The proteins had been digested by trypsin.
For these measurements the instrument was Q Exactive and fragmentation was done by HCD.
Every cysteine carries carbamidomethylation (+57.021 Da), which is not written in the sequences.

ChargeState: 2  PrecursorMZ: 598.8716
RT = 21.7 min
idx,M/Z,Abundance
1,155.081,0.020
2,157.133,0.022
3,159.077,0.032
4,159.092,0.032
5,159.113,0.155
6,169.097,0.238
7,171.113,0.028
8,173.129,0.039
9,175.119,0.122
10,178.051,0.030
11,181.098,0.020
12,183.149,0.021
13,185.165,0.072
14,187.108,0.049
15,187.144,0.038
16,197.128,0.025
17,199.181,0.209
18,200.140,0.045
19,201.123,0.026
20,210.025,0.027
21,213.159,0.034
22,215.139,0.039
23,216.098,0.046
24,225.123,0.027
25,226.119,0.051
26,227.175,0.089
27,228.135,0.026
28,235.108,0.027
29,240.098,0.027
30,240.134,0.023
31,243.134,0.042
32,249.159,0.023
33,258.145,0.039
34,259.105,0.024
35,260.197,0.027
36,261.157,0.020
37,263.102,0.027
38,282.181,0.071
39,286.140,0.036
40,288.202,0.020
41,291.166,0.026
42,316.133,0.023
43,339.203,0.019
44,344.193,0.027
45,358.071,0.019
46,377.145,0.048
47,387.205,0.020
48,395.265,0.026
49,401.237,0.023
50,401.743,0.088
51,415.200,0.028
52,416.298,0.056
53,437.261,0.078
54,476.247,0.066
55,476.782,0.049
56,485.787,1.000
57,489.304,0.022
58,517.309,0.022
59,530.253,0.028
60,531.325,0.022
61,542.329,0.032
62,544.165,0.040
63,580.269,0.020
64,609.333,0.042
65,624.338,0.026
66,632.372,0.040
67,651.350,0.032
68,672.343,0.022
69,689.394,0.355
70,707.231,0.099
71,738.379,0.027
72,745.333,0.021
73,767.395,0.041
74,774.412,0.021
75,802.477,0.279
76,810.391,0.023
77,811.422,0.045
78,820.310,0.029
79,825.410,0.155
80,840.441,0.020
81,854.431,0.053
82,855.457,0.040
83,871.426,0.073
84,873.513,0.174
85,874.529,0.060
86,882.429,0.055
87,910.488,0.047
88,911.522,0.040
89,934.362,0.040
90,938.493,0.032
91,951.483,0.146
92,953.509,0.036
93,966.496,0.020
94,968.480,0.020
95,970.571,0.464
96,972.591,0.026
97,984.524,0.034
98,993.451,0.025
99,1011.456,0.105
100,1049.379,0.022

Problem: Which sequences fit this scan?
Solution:
  LLPAIGTDKIR: 99%

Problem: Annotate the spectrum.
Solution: [(159.077, "int. GT"), (169.097, "int. PA"), (171.113, "int. IG"), (175.119, "y1"), (199.181, "a2"), (227.175, "b2"), (282.181, "int. LPA"), (288.202, "y2"), (339.203, "int. PAIG"), (395.265, "b4"), (401.743, "y7^2+"), (416.298, "y3"), (437.261, "y8^2+"), (476.782, "y9-H2O^2+"), (485.787, "y9^2+"), (531.325, "y4"), (542.329, "y10^2+"), (632.372, "y5"), (689.394, "y6"), (802.477, "y7"), (873.513, "y8"), (970.571, "y9")]
Looks chimeric with: FGPQPM[Oxidation]AVPPVQHMSR, 3+, precursor 598.97. Ions: y4 530.253, b7 745.333, y7 854.431, y8 951.483